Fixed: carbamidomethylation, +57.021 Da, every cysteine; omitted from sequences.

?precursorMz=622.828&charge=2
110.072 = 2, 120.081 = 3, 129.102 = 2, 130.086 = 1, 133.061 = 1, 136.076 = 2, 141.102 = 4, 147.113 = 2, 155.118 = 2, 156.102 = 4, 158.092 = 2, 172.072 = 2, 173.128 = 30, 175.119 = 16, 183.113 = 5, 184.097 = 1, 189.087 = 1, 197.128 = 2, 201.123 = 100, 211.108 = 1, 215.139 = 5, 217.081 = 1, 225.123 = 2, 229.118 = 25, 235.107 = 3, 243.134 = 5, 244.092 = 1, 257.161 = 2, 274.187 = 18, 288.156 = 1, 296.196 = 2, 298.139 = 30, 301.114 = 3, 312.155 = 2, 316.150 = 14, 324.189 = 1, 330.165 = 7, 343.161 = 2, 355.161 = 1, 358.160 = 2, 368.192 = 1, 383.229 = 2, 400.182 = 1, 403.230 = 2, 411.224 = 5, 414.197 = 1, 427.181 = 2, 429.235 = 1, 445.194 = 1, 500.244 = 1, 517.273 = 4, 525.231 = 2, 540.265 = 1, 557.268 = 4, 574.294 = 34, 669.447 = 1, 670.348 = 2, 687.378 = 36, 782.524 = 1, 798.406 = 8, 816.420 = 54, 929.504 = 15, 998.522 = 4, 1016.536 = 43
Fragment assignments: 158.092 [y1-NH3+], 172.072 [internal GN], 175.119 [y1+], 201.123 [a2+], 211.108 [b2-H2O+], 215.139 [internal IE-CO], 225.123 [internal IE-H2O], 229.118 [b2+], 243.134 [internal IE], 244.092 [internal NE], 257.161 [y2-NH3+], 274.187 [y2+], 288.156 [a3+], 298.139 [b3-H2O+], 301.114 [internal GNE], 312.155 [internal SIE-H2O], 316.150 [b3+], 330.165 [internal SIE], 343.161 [internal NEV], 400.182 [internal GNEV], 403.230 [y3+], 411.224 [b4-H2O+], 414.197 [internal ELGN], 429.235 [b4+], 500.244 [y4-NH3+], 517.273 [y4+], 540.265 [b5-H2O+], 557.268 [y5-NH3+], 574.294 [y5+], 670.348 [y6-NH3+], 687.378 [y6+], 798.406 [y7-H2O+], 816.420 [y7+], 929.504 [y8+], 998.522 [y9-H2O+], 1016.536 [y9+]
Interpretation: DISIELGNEVR
Conf.: firm, 99%
Formula: C52H89N15O20; Theoretical neutral mass: 1243.6408 Da; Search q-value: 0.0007; Stretches of unproven order: D1-I2

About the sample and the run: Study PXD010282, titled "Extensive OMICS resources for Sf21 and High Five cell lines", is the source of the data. The study's record names Spodoptera frugiperda and Trichoplusia ni. Recorded for this sample: strain: Sf21; material: cells; extract: tryptic peptides, high pH reversed-phase prefractionated; method: MaxQuant Andromeda peak list, HCD FTMS. Protein digestion was performed with trypsin. Fragment m/z values are singly charged equivalents where a charge could be assigned, and as recorded otherwise.